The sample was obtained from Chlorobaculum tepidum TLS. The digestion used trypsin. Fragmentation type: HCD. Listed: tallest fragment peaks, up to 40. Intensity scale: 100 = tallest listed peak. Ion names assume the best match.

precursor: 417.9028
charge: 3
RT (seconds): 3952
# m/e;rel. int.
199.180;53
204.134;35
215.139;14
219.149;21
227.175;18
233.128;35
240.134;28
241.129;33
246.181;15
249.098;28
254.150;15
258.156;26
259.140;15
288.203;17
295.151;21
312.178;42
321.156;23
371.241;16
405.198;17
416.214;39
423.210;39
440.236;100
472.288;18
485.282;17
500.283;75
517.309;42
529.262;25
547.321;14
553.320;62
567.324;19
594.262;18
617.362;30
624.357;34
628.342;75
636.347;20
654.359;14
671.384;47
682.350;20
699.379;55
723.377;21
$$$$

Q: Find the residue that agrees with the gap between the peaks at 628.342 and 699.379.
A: Gap of 71.037 observed, consistent with residue mass 71.037 for alanine (A).

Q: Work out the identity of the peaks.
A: 440.24 [y3] | 628.34 [b5] | 500.28 [b4] | 553.32 [y4] | 699.38 [b6] | 671.38 [a6] | 312.18 [y2] | 423.21 [y3-17] | 624.36 [y5] | 241.13 [b2-17] | 258.16 [b2] | 295.15 [y2-17] | 682.35 [b6-17] | 472.29 [a4] | 371.24 [b3]

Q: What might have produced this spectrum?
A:
#1 TRLEQALQHR (near certain)

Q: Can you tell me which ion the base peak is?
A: That peak, m/z 440.236, is y3: the last 3 residues (QHR), charge 1+.

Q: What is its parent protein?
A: Replication-associated recombination protein A (CT0757, Q8KED2), residues 245 to 254.